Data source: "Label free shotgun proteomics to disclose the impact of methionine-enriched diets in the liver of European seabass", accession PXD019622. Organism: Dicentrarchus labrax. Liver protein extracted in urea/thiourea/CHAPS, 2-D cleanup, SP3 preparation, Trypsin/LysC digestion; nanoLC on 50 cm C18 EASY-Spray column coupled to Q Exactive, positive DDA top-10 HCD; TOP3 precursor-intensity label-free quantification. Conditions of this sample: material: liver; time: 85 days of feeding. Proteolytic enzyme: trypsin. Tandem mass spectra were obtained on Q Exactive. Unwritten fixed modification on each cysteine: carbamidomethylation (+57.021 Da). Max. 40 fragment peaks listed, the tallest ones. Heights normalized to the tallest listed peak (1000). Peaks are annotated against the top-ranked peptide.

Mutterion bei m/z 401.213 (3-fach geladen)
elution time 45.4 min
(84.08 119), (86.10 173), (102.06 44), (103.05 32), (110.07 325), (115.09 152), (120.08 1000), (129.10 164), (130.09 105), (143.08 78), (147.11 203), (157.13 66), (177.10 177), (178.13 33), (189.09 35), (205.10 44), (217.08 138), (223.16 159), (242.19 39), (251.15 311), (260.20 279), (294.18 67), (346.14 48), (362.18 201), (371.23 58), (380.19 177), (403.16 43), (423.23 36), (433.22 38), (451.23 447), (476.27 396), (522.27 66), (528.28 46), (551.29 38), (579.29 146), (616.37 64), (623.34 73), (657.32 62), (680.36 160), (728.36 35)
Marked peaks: immonium K-17 at 84.08 | immonium L/I at 86.10 | immonium E at 102.06 | immonium H at 110.07 | internal AA-28 at 115.09 | immonium F at 120.08 | y1-18 at 129.10 | y1-17 at 130.09 | internal AA at 143.08 | y1 at 147.11 | internal GF-28 at 177.10 | internal SE-28 at 189.09 | internal GF at 205.10 | internal SE at 217.08 | a2 at 223.16 | y2-18 at 242.19 | b2 at 251.15 | y2 at 260.20 | b3-18 at 362.18 | y3-18 at 371.23 | b3 at 380.19 | a4 at 423.23 | b4-18 at 433.22 | b4 at 451.23 | y4 at 476.27 | b5 at 522.27 | a6 at 551.29 | b6 at 579.29 | y5 at 623.34 | y6 at 680.36
Likeliest peptide: HLEAAGFSELK
Confidence: 99%
Modified residues: none | Intensity explained: 92% | Bond coverage: 8 of 10 | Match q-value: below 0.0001 | Protein match: Methyltransferase type 11 domain-containing protein (A0A8P4K567) | Position in protein: 244-254 | Species: Dicentrarchus labrax | Precursor neutral mass: 1200.617 Da